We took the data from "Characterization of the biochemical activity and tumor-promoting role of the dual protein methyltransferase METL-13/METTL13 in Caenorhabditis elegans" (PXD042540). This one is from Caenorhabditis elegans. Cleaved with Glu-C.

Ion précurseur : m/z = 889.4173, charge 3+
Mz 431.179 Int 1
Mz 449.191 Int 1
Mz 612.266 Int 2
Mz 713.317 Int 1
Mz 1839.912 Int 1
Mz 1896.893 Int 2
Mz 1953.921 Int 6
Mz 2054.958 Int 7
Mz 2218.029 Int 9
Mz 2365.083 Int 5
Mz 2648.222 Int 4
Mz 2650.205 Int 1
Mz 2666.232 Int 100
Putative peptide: [+42.0106]-ATSFYTGGGEDGDGFNPRVHARIAE (60%)
Neutral mass: 2665.230 Da
Annotated peaks:
Mz 431.179 Int 1 "?"
Mz 449.191 Int 1 "?"
Mz 612.266 Int 2 "b5"
Mz 713.317 Int 1 "b6"
Mz 1839.912 Int 1 "?"
Mz 1896.893 Int 2 "y18"
Mz 1953.921 Int 6 "y19"
Mz 2054.958 Int 7 "y20"
Mz 2218.029 Int 9 "y21"
Mz 2365.083 Int 5 "y22"
Mz 2648.222 Int 4 "?"
Mz 2650.205 Int 1 "?"
Mz 2666.232 Int 100 "p"